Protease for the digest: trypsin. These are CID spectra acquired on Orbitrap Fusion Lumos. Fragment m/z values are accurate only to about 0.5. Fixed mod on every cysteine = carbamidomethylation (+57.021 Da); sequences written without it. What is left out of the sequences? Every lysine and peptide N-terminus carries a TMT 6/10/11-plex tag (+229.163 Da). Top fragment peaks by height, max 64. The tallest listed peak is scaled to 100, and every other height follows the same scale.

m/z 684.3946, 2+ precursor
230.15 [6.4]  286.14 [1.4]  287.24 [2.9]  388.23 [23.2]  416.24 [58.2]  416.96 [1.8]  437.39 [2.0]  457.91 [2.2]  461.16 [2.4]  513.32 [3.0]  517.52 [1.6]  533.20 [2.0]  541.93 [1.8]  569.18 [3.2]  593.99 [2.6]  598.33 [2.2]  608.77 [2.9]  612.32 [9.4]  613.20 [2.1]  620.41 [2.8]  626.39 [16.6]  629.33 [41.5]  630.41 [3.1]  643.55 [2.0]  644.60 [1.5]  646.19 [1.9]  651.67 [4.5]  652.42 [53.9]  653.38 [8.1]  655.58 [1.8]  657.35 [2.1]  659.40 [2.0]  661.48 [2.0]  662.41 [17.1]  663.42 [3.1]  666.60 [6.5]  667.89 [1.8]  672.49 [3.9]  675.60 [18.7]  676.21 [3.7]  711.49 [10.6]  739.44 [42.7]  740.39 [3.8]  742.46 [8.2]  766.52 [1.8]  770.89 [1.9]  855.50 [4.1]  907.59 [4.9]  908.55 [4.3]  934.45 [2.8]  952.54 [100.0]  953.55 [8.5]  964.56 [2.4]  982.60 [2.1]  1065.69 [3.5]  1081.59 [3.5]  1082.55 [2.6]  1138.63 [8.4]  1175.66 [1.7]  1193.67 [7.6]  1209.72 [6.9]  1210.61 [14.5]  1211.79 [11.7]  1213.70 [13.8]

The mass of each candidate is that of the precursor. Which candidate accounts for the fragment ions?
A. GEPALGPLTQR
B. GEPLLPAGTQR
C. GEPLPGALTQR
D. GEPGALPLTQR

Candidate B. Series b and y, matched ions: 10 for A, 15 for B, 12 for C and 10 for D.

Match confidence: 99%
Explained peaks: 287.24 = b1+; 388.23 = a2+; 416.24 = b2+; 461.16 = y4+; 513.32 = b3+; 598.33 = a4+; 612.32 = y6-NH3+; 613.20 = y6-NH3+ isotope; 626.39 = b4+; 629.33 = y6+; 630.41 = y6+ isotope; 675.60 = prec-H2O++; 711.49 = a5+; 739.44 = b5+; 740.39 = b5+ isotope; 742.46 = y7+; 855.50 = y8+; 907.59 = b7+; 934.45 = y9-H2O+; 952.54 = y9+; 953.55 = y9+ isotope; 964.56 = b8+; 1065.69 = b9+; 1081.59 = y10+; 1082.55 = y10+ isotope; 1175.66 = b10-H2O+; 1193.67 = b10+